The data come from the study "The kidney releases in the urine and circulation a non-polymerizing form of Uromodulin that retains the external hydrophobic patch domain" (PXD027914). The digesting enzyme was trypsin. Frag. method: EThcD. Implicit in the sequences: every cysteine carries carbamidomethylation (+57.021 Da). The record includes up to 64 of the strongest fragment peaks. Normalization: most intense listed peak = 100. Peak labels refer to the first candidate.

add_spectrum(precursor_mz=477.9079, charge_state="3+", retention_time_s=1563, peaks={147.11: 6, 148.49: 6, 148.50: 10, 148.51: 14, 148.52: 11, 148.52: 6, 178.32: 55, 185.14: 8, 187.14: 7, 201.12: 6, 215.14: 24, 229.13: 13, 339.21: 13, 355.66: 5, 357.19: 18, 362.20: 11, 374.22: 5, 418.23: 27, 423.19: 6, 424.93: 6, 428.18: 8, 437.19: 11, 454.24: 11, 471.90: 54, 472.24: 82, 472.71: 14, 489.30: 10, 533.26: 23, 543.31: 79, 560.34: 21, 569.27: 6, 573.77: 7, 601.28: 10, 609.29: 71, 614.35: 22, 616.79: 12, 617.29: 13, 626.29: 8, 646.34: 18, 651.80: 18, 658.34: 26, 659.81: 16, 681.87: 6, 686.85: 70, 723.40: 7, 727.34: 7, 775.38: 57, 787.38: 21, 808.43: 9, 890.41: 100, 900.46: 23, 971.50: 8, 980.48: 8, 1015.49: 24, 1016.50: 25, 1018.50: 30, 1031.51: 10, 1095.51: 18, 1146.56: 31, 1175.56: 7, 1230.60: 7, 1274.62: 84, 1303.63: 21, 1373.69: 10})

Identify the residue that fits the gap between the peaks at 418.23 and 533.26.
The step is 115.03; aspartate (D) has residue mass 115.03 and matches it.

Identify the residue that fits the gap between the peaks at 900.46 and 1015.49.
Observed difference: 115.03. Matching residue: aspartate (D). Residue mass: 115.03.

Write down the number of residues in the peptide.
12 amino acid residues.

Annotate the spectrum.
1031.51 y8+ | 573.77 y9++ +D | 609.29 y10++ +A | 659.81 y11++ +T | 543.31 z4+ | 658.34 z5+ +D | 787.38 z6+ +E | 900.46 z7+ +L | 1015.49 z8+ +D | 601.28 z10++ +AD | 651.80 z11++ +T | 215.14 b2+ +LT | 418.23 c4+ | 533.26 c5+ +D | 646.34 c6+ +L | 775.38 c7+ +E | 890.41 c8+ +D | 1018.50 c9+ +K | 1274.62 c11+ +QQ | 1016.50 z8+H+ | 187.14 a2+ | 471.90 prec-H2O+++ | 472.24 prec-H2O+++ 13C

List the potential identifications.
- LTADDLEDKQQR (99%)

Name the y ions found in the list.
y8, y9, y10 and y11.